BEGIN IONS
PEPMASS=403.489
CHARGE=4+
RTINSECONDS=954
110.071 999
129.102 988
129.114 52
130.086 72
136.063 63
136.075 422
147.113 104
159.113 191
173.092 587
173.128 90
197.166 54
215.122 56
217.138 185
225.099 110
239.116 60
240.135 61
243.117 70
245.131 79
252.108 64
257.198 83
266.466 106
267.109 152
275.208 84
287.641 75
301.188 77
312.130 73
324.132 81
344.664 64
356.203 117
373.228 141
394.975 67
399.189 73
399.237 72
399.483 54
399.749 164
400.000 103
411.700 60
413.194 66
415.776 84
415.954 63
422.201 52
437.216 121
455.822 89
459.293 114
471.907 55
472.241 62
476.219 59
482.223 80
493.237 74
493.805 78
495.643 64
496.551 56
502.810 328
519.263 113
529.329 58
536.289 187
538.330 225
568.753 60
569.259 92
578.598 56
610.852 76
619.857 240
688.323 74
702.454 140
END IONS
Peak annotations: {"y_1-H2O": 129.102, "y_1-NH3": 130.086, "imm Y": 136.075, "y_1": 147.113, "b_2-NH3": 243.117, "y_2-H2O": 257.198, "y_2": 275.208, "b_3-NH3": 356.203, "b_3": 373.228, "p-NH3++++": 399.237, "y_7++": 415.776, "y_8++": 459.293, "y_9-H2O++": 493.805, "y_9++": 502.810, "b_4-NH3": 519.263, "y_10-H2O++": 529.329, "b_4": 536.289, "y_10++": 538.330, "y_11-H2O++": 610.852, "y_11++": 619.857, "y_6": 702.454}
First choice: KMIYASSKDAIKKK [99%]
Chemical formula: C72H127N19O20S
Monoisotopic mass: 1609.9225 Da
Explained intensity: 44%
Order not fixed by the main ion series: K1-I3, D9-K12

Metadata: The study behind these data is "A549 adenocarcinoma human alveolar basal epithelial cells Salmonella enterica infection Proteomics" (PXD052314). The study covers Escherichia coli and Homo sapiens. The peptides were analyzed without enzymatic digestion. Instrument = Orbitrap Exploris 480; fragmentation = HCD.